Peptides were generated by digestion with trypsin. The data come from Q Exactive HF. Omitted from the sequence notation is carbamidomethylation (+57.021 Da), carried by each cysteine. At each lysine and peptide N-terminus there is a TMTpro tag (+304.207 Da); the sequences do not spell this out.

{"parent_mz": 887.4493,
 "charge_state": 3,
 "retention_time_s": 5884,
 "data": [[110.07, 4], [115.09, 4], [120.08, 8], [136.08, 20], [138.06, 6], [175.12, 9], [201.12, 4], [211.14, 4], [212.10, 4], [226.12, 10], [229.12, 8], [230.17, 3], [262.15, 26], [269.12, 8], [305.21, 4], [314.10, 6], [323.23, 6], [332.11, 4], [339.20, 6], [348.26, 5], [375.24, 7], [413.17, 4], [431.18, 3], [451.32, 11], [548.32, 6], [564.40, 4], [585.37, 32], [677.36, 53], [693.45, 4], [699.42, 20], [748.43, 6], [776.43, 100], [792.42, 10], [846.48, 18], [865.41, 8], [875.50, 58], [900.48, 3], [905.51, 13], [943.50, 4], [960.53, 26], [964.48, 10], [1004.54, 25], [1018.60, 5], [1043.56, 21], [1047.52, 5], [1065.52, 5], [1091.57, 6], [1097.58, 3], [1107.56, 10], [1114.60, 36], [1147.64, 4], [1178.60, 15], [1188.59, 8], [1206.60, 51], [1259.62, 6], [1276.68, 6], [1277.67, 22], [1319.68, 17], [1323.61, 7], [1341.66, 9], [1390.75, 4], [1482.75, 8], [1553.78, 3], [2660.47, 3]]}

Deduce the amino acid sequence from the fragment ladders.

The precursor ion (m/z 887.4493, charge 3+) has a neutral mass of 2659.326 Da.

y series read C-terminus first; origin at water plus a proton (19.018):
y1 175.12: +156.10 = R
y2 262.15: +87.03 = S
y3 375.24: +113.09 = L/I
y5 585.37: +210.13 = a gap that may be L/I + P (this step gives no order)
y6 699.42: +114.05 = N
y7 846.48: +147.06 = F
y8 960.53: +114.05 = N
y9 1107.56: +147.03 = M(+15.99)
y10 1178.60: +71.04 = A
y11 1341.66: +163.06 = Y
How far from the last y ion to MH+? 1318.67 = an unassigned stretch

Take a proton (1.007) as the start and read the b series from the N-terminus:
b2 548.32: +547.31 = a gap that may be G + W, after taking off the terminal +304.21 (this step gives no order)
b3 677.36: +129.04 = E
b4 776.43: +99.07 = V
b5 875.50: +99.07 = V
b6 1004.54: +129.04 = E
b7 1091.57: +87.03 = S
b8 1206.60: +115.03 = D
b9 1319.68: +113.08 = L/I
b10 1482.75: +163.07 = Y
b11 1553.78: +71.03 = A

Partial sequence: <gap 547.31>EVVESDLYAM[Oxidation]NFN<gap 210.13>LSR. Leu and Ile weigh the same, so both are written L.

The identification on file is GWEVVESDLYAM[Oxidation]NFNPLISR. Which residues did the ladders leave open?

[TMTpro]-GW weighs 547.308, for the gap of 547.31.
PL weighs 210.137, for the gap of 210.13.
Its calculated mass is 2659.328 Da, and the precursor gives 2659.326.

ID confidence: 0.99
Marked peaks: y(1) = 175.12; y(2) = 262.15; y(3) = 375.24; y(5) = 585.37; y(6) = 699.42; y(7) = 846.48; y(8) = 960.53; y(9) = 1107.56; y(10) = 1178.60; y(11) = 1341.66; b(2) = 548.32; b(3) = 677.36; b(4) = 776.43; b(5) = 875.50; b(6) = 1004.54; b(7) = 1091.57; b(8) = 1206.60; b(9) = 1319.68; b(10) = 1482.75; b(11) = 1553.78; y(8)-NH3 = 943.50; y(9)-CH4SO = 1043.56; y(10)-CH4SO = 1114.60; y(11)-CH4SO = 1277.67; y(12)-CH4SO = 1390.75; b(8)-H2O = 1188.59; a(4) = 748.43; int(IS) = 201.12; int(PL) = 211.14; int(NP) = 212.10; int(EV) = 229.12; int(ESD-H2O) = 314.10; int(ESD) = 332.11; int(VESD) = 431.18; immonium F = 120.08; immonium Y = 136.08; cleaved tag = 305.21